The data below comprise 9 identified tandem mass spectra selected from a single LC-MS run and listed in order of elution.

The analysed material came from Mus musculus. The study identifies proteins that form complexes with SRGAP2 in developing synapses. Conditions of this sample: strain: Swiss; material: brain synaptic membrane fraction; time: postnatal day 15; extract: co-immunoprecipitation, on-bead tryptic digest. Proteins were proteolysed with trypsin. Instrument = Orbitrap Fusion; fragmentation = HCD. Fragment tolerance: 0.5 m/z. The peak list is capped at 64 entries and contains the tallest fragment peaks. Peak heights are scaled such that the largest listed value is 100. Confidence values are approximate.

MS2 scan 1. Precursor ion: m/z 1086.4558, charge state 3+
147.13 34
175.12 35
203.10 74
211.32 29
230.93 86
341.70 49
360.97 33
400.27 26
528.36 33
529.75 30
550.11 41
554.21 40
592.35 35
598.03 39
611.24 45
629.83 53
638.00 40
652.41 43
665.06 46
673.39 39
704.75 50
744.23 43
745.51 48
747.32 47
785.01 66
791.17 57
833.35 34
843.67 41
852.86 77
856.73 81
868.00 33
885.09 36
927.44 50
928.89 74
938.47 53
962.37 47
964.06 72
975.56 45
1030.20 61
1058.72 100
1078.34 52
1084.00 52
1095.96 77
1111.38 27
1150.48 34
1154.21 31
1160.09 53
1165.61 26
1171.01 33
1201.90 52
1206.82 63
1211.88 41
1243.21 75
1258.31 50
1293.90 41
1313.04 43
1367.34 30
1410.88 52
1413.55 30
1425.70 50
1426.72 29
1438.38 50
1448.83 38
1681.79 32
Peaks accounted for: y1 147.13, a2 203.10, b2 230.93, y5 528.36, y16²⁺ 843.67, y9 927.44, b9 938.47, y21²⁺ 1095.96, b11 1154.21, b22²⁺ 1165.61, b23²⁺ 1201.90, b24²⁺ 1258.31, y27²⁺ 1413.55, y14 1425.70, y14 13C 1426.72
Candidates:
1) TEDSDSSSEESDSDTEMPSAQDAISQPARGK (90%)
PTMs: none | Precursor error: +0.7 ppm | Source protein: Treacle ribosome biogenesis factor 1 (Tcof1, H3BL37)

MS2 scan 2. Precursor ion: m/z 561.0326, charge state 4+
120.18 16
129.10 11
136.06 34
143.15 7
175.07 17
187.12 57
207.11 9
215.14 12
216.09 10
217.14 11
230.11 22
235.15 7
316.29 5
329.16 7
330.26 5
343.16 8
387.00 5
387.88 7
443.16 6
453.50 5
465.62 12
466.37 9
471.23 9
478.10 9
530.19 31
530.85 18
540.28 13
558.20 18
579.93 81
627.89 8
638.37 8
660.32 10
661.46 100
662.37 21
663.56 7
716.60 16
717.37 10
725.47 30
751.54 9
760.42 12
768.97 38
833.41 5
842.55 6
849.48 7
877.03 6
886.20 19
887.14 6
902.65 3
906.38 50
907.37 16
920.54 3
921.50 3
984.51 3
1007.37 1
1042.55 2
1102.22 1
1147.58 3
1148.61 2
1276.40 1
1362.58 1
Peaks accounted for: imm. F 120.18, imm. Y 136.06, y1 175.07, b2 230.11, b3 343.16, y9³⁺ 387.00, a4 443.16, y7²⁺ 465.62, b4 471.23, y11-H2O³⁺ 478.10, y8²⁺ or a5 530.19, b5-H2O 540.28, b5 558.20, y9²⁺ 579.93, y5 660.32, y10²⁺ 661.46, y11-H2O²⁺ 716.60, y11²⁺ 725.47, y12²⁺ 768.97, y13-H2O²⁺ 833.41, y13²⁺ 842.55, y14-H2O²⁺ 877.03, y14²⁺ 886.20, b8 920.54
Candidates:
1) TQLQSFSQYVENRPEMKR (99%)
PTMs: none | Precursor error: +0.2 ppm | Source protein: EH domain-binding protein 1 (Ehbp1, Q69ZW3)

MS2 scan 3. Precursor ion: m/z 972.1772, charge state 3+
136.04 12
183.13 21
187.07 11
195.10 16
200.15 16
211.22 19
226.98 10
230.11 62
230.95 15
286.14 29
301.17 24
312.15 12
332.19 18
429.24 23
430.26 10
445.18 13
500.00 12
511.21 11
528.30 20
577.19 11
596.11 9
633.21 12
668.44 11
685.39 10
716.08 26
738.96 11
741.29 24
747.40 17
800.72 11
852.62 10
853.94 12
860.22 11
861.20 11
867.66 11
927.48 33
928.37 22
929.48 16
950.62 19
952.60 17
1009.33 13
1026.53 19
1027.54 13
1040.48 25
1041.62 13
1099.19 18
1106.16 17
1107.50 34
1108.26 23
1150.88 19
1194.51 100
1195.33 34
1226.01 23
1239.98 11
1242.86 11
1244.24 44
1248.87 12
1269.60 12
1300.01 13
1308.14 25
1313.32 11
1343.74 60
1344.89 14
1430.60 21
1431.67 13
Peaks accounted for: imm. Y 136.04, y2-NH3 187.07, b2 230.11, b3 301.17, y3 332.19, b4 429.24, y4 445.18, b5-NH3 511.21, b5 528.30, y19³⁺ 668.44, b7-NH3 685.39, y8 741.29, y10 927.48, y10 13C 928.37, y18²⁺ 952.60, y11 1026.53, y11 13C 1027.54, y21²⁺ 1107.50, y22²⁺ 1150.88, y23²⁺ 1194.51, y25²⁺ 1308.14
Candidates:
1) TQAQVSSPIVTENKYIEVGEGPAALQGK (90%)
PTMs: none | Precursor error: +0.5 ppm | Source protein: Rho GTPase-activating protein 32 (Arhgap32, Q811P8)

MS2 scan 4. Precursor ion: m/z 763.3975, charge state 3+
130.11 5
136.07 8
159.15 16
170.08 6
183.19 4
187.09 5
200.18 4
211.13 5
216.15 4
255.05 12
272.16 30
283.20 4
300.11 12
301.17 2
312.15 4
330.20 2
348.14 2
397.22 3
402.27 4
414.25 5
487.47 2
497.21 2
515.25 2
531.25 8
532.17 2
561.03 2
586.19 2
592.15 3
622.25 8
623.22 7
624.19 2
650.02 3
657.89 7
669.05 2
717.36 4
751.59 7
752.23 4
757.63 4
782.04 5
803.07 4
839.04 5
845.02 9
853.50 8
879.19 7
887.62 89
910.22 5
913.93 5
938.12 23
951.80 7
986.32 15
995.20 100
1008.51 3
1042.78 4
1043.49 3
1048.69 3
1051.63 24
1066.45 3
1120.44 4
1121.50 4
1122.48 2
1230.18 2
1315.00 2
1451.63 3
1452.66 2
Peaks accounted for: imm. Y 136.07, imm. W 159.15, a2 272.16, b2 300.11, b3-NH3 397.22, y3 402.27, b3 414.25, y4 531.25, y4 13C 532.17, y15³⁺ 592.15, b10-NH3²⁺ 622.25, y11²⁺ 650.02, y6 717.36, p-H2O³⁺ 757.63, y13²⁺ 782.04, y14²⁺ 839.04, y15²⁺ 887.62, y16²⁺ 938.12, y17-H2O²⁺ or y17-NH3²⁺ 986.32, y17²⁺ 995.20, y18²⁺ 1051.63
Candidates:
1) WLNTPNTYLRVNVADEVQR (99%)
PTMs: none | Precursor error: -0.1 ppm | Source protein: Beta-adducin (Add2, Q9QYB8)

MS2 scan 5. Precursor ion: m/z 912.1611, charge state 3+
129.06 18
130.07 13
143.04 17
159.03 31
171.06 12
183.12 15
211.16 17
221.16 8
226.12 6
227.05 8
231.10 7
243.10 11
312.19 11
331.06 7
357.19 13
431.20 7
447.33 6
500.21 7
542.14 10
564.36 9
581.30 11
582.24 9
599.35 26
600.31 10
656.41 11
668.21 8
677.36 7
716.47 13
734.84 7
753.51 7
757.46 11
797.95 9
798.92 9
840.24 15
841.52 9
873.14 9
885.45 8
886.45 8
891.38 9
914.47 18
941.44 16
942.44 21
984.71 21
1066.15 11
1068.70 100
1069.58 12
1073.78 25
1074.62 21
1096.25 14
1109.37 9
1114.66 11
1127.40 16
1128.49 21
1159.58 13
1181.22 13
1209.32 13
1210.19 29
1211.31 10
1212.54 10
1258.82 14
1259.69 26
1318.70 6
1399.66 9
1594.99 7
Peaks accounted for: y1-H2O 129.06, b2-NH3 226.12, b2 243.10, y3 331.06, b4 500.21, b5-H2O 581.30, b5 599.35, b5 13C 600.31, y6 656.41, y7 757.46, y15²⁺ 797.95, y8 885.45, b8 914.47, y9 or y18²⁺ 984.71, y20²⁺ 1068.70, y21-H2O²⁺ 1109.37, y11 1212.54, y15 1594.99
Candidates:
1) NKQEVPAFPEPDVAVEVKTPLDLAK (99%)
PTMs: none | Precursor error: +0.9 ppm | Source protein: Activating signal cointegrator 1 (Trip4, Q9QXN3)

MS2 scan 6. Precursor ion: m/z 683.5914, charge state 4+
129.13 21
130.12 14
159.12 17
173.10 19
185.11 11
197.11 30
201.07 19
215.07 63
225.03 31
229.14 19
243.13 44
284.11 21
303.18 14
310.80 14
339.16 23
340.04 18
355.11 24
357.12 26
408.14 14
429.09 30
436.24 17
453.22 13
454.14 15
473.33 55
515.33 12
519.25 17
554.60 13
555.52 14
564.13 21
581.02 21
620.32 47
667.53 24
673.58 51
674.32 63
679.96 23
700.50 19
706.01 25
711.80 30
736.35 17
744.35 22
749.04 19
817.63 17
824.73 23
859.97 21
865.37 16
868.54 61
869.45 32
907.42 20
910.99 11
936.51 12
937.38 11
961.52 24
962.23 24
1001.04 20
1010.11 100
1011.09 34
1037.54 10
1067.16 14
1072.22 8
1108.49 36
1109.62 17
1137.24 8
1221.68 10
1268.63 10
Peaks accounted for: y1-H2O 129.13, imm. W 159.12, a2 215.07, b2-H2O 225.03, b2 243.13, y2 303.18, y5²⁺ 310.80, b3-H2O 339.16, b3 357.12, y11³⁺ 408.14, b4-NH3 454.14, y4 473.33, y9²⁺ 519.25, y5 620.32, y17³⁺ 673.58, y12²⁺ 679.96, y18³⁺ 711.80, y13²⁺ 744.35, y7 865.37, y15²⁺ 868.54, y8 936.51, y16²⁺ 961.52, y17-H2O²⁺ 1001.04, y17²⁺ 1010.11, y9 1037.54, y18²⁺ 1067.16, y10 1108.49, y10 13C 1109.62, y11 1221.68
Candidates:
1) ELNNQNPWTFEHIATANMFGIRK (99%)
PTMs: none | Precursor error: +1.0 ppm | Source protein: Large ribosomal subunit protein uL16m (Mrpl16, Q99N93)

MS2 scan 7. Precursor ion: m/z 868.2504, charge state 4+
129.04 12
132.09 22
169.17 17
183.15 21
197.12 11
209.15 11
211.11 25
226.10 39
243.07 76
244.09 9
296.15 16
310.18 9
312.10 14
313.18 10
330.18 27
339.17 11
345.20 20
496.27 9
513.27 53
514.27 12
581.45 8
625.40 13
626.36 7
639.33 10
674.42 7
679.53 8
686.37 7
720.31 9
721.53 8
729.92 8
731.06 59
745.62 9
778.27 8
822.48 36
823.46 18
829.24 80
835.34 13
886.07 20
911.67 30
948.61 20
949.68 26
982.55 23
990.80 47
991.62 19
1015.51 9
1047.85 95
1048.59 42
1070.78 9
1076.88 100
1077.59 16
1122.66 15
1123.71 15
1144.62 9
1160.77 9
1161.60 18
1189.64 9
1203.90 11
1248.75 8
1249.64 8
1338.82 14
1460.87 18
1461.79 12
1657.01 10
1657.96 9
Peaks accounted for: y1-H2O 129.04, b2-NH3 226.10, b2 243.07, b3-H2O 312.10, b3 330.18, y3 345.20, y5-NH3 496.27, y5 513.27, y5 13C 514.27, b6 625.40, b6 13C 626.36, b13-H2O²⁺ 679.53, b7-H2O 720.31, y14²⁺ 731.06, b8-NH3 778.27, y8 822.48, y8 13C 823.46, y16²⁺ 829.24, y26³⁺ 911.67, y19²⁺ 990.80, y29³⁺ 1015.51, y30³⁺ or y20²⁺ 1047.85, y31³⁺ 1076.88, y11 1122.66, y14 1460.87, y14 13C 1461.79, y16 1657.01, y16 13C 1657.96
Candidates:
1) NQSPVVLGPIKNQDPIIPVPLKGQDPLVPAPTK (90%)
PTMs: none | Precursor error: +0.5 ppm | Source protein: Microtubule-associated protein 6 (Map6, Q7TSJ2)

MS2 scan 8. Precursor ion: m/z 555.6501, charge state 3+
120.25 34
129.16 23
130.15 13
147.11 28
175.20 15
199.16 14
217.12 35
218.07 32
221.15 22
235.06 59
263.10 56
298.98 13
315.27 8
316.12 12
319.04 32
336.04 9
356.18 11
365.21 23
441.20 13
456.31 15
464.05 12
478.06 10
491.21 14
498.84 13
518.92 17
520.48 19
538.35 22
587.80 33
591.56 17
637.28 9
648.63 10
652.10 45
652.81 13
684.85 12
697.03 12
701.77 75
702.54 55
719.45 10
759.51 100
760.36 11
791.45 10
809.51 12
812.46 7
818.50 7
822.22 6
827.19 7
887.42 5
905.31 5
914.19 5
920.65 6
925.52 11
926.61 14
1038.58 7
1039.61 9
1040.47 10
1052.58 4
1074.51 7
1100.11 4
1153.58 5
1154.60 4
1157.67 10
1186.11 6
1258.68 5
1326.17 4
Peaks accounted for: imm. F 120.25, y1-H2O 129.16, y1 147.11, a2 235.06, b2 263.10, y3 365.21, b4 491.21, y10²⁺ 587.80, y11²⁺ 652.10, y12²⁺ 701.77, y6 719.45, y13²⁺ 759.51, y7 818.50, b9 1074.51, y10-NH3 1157.67
Candidates:
1) FDVEIRSVQLLFAK (99%)
PTMs: none | Precursor error: -0.8 ppm | Source protein: Intermembrane lipid transfer protein VPS13C (Vps13c, Q8BX70)

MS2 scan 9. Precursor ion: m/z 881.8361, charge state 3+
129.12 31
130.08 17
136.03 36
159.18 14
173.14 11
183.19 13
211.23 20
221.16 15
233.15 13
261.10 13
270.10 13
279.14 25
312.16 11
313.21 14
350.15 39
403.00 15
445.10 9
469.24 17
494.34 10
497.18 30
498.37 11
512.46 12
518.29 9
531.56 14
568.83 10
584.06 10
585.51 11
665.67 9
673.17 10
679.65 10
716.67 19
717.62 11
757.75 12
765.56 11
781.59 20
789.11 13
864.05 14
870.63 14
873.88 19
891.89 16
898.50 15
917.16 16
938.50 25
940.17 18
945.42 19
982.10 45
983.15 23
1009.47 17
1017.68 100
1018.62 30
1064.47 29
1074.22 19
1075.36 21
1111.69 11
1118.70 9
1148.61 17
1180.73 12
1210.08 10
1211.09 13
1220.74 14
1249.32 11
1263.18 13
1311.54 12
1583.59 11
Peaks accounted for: y1-H2O 129.12, imm. Y 136.03, y2 or b2-H2O 261.10, b2 279.14, b3 350.15, a4 469.24, b4 497.18, b4 13C 498.37, y6 585.51, y20³⁺ 716.67, b21³⁺ 757.75, b14-H2O²⁺ 781.59, y16²⁺ 873.88, b16²⁺ 917.16, y17²⁺ 938.50, y18²⁺ 982.10, y19²⁺ 1017.68, y10 1064.47, y20²⁺ 1074.22, b23²⁺ 1249.32
Candidates:
1) YDAFLASESLIKQIPRILGPGLNK (99%)
PTMs: none | Precursor error: +2.6 ppm | Source protein: Large ribosomal subunit protein uL1 (Rpl10a, P53026)